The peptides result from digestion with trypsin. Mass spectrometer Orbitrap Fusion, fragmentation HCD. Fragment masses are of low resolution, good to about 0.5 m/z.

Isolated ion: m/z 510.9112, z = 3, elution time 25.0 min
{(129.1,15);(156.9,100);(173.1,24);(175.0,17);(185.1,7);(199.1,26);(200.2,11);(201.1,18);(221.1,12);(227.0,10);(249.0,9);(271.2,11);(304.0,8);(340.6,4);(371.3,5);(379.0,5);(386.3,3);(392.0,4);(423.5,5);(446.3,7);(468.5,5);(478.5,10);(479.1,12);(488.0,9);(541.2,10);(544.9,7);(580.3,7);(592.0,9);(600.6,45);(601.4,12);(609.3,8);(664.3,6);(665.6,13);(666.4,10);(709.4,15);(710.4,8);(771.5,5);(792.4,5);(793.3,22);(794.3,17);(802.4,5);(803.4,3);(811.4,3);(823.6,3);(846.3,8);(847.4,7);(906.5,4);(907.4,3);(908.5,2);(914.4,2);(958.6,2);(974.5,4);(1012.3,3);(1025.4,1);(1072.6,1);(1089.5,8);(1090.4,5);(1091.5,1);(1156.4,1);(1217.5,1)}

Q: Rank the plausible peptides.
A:
- AEIQDQHEEYIR | 0.99

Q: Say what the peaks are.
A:
mz,ion
173.1,a2
175.0,y1
201.1,b2
271.2,y2-17
488.0,y7(2+)
580.3,y4
600.6,y9-18(2+) or y9-17(2+)
609.3,y9(2+)
665.6,y10(2+)
709.4,y5
710.4,y5 M+1
846.3,y6
974.5,y7
1089.5,y8
1090.4,y8 M+1
1217.5,y9